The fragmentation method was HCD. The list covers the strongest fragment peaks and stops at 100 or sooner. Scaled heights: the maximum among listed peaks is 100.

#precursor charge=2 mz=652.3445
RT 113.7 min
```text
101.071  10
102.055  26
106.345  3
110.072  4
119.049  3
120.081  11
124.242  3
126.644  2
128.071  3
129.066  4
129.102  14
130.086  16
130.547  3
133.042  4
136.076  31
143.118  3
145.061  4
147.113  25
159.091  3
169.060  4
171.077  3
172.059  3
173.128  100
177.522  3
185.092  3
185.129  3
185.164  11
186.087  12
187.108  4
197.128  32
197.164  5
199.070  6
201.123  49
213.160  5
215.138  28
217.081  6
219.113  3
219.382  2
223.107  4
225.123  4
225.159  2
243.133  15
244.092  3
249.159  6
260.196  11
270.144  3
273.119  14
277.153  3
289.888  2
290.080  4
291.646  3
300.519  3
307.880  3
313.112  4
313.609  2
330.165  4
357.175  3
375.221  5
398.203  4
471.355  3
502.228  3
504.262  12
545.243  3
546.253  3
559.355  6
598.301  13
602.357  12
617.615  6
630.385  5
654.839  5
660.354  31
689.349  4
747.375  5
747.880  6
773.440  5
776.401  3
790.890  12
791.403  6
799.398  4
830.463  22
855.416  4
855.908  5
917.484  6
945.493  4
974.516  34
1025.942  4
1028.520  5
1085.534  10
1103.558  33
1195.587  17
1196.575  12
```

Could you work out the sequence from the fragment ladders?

From precursor m/z 652.3445 and charge 2+, the neutral mass comes to 1302.674 Da.

Series: y; read from: C-terminus; start: water plus a proton (19.018):
y1 147.113: +128.095 = K
y2 260.196: +113.083 = L/I
y3 375.221: +115.025 = D
y4 504.262: +129.041 = E
y? 660.354: +156.092 = a gap that could be R, or G + V
y? 773.440: +113.086 = L/I
y? 830.463: +57.023 = G
y? 917.484: +87.021 = S
y? 974.516: +57.032 = G
y? 1103.558: +129.042 = E
Whole peptide (MH+) minus the last y ion: 200.12 = a gap that could be L/I + S, or T + V

b fragments, read from the N-terminus, starting with one proton (1.007):
b2 201.123: +200.116 = a gap that could be L/I + S, or T + V
b3 330.165: +129.042 = E

Sequence with mass gaps: <200.116>EGSGL<156.092>EDLK. I and L are not distinguished.

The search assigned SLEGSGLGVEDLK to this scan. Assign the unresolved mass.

200.116: SL, 200.116 by calculation
156.092: GV, 156.090 by calculation
Calculated mass 1302.667 Da; observed 1302.674 Da.

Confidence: 90%
Marked peaks: 147.11 -> y1 +K; 260.20 -> y2 +L; 375.22 -> y3 +D; 504.26 -> y4 +E; 660.35 -> y6 +GV; 773.44 -> y7 +L; 830.46 -> y8 +G; 917.48 -> y9 +S; 974.52 -> y10 +G; 1103.56 -> y11 +E; 201.12 -> b2 +SL; 330.17 -> b3 +E; 129.10 -> y1-H2O; 130.09 -> y1-NH3; 1085.53 -> y11-H2O; 173.13 -> a2; 145.06 -> int. GS; 215.14 -> int. LE-CO; 225.12 -> int. LE-H2O; 243.13 -> int. LE; 102.06 -> E immonium